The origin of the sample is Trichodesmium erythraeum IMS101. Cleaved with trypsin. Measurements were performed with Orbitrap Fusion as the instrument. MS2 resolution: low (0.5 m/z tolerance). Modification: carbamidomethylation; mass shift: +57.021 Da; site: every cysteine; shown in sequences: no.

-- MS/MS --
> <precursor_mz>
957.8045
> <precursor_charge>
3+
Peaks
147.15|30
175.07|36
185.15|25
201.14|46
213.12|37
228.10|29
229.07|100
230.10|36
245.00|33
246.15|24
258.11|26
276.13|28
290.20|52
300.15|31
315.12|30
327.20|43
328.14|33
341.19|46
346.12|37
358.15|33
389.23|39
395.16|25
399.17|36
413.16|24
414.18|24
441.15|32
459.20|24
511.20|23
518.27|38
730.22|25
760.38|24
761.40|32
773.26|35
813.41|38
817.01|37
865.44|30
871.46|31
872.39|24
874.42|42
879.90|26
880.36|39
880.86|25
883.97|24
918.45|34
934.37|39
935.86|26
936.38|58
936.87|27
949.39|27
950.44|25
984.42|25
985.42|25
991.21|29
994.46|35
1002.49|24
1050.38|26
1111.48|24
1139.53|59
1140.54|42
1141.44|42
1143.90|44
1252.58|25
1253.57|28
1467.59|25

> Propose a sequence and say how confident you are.
- LDETQGELVQYQSQLHQNLEELEK (99%)

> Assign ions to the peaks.
b_2+	229.07
y_9+	1139.53
a_2+	201.14
y_7+	874.42
y_9+ 13C	1140.54
y_3+	389.23
y_14++	880.36
y_4+	518.27
b_7+	773.26
b_3+	358.15
b_4-H2O+	441.15
y_1+	147.15
y_2+	276.13
y_17++	1050.38
y_2-H2O+	258.11
y_12+	1467.59
b_9+	985.42
y_10+	1252.58
y_16-H2O++ or y_8-H2O+	984.42
y_8+	1002.49
b_4+	459.20
y_6+	760.38